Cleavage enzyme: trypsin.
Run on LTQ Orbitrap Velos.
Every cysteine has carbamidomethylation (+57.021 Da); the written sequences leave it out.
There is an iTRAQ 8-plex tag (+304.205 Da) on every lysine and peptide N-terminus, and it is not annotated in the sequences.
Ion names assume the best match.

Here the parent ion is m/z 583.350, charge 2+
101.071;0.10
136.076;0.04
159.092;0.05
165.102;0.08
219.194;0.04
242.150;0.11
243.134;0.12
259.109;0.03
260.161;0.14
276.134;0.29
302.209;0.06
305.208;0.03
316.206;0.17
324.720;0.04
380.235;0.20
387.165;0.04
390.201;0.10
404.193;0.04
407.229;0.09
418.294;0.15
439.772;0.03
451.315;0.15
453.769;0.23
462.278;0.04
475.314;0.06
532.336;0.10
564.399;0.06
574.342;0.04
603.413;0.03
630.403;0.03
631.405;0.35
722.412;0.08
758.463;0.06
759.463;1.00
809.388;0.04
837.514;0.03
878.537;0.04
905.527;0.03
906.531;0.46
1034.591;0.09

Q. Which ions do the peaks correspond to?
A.
- y_2 +QL, 260.161
- y_3 +F, 407.229
- b_1 +L, 418.294
- b_2 +G, 475.314
- b_3 +G, 532.336
- b_4 +V, 631.405
- b_5 +Q, 759.463
- b_6 +F, 906.531
- b_7 +Q, 1034.591
- y_2-H2O, 242.150
- y_2-NH3, 243.134
- y_3-NH3, 390.201
- a_4, 603.413
- a_6, 878.537
- prec-H2O++, 574.342
- internal QF, 276.134
- internal QFQ, 404.193
- Q immonium, 101.071

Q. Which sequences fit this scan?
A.
* LGGVQFQL, 99%